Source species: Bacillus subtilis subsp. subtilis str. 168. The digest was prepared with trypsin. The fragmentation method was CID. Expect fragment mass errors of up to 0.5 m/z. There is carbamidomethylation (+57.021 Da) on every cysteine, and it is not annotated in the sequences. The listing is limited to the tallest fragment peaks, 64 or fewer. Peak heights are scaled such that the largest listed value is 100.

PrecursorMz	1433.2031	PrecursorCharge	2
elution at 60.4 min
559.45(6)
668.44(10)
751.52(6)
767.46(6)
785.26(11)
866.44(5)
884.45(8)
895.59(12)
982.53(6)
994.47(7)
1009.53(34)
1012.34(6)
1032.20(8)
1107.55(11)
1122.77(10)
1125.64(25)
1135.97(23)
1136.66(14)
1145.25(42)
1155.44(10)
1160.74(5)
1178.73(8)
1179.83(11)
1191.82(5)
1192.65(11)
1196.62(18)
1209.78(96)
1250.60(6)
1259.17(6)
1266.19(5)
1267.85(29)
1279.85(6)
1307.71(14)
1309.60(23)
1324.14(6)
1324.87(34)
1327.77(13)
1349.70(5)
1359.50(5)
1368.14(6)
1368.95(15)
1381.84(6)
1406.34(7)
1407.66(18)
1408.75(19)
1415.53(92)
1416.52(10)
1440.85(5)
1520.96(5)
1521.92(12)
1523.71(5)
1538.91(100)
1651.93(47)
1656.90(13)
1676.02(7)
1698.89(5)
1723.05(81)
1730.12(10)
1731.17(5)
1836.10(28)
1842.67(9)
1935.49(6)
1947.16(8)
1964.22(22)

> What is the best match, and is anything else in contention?
ESDTGSPEVQIAILTDSINNLNEHLR (confident, 99%)

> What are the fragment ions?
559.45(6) [b6-18]
668.44(10) [y5]
751.52(6) [?]
767.46(6) [?]
785.26(11) [?]
866.44(5) [?]
884.45(8) [b9-18]
895.59(12) [y7]
982.53(6) [?]
994.47(7) [?]
1009.53(34) [y8]
1012.34(6) [?]
1032.20(8) [y18^2]
1107.55(11) [?]
1122.77(10) [y9]
1125.64(25) [b11-18]
1135.97(23) [?]
1136.66(14) [?]
1145.25(42) [y20^2]
1155.44(10) [?]
1160.74(5) [?]
1178.73(8) [?]
1179.83(11) [y21-18^2]
1191.82(5) [y10-18]
1192.65(11) [y10-17]
1196.62(18) [b12-18]
1209.78(96) [y10]
1250.60(6) [?]
1259.17(6) [?]
1266.19(5) [?]
1267.85(29) [y23^2]
1279.85(6) [?]
1307.71(14) [y11-17]
1309.60(23) [?]
1324.14(6) [?]
1324.87(34) [y11]
1327.77(13) [b13]
1349.70(5) [?]
1359.50(5) [?]
1368.14(6) [?]
1368.95(15) [y25^2]
1381.84(6) [?]
1406.34(7) [?]
1407.66(18) [?]
1408.75(19) [y12-17]
1415.53(92) [?]
1416.52(10) [?]
1440.85(5) [b14]
1520.96(5) [y13-18]
1521.92(12) [y13-17]
1523.71(5) [?]
1538.91(100) [y13]
1651.93(47) [y14]
1656.90(13) [b16]
1676.02(7) [?]
1698.89(5) [?]
1723.05(81) [y15]
1730.12(10) [?]
1731.17(5) [?]
1836.10(28) [y16]
1842.67(9) [?]
1935.49(6) [?]
1947.16(8) [y17-17]
1964.22(22) [y17]

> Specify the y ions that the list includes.
y5, y7, y8, y9, y10, y11, y13, y14, y15, y16, y17, y18, y20, y23 and y25.

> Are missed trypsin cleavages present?
None present.

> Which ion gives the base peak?
For m/z 1538.91, the assignment is y13: the last 13 residues (LTDSINNLNEHLR), charge 1+.

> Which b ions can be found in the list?
b13, b14 and b16.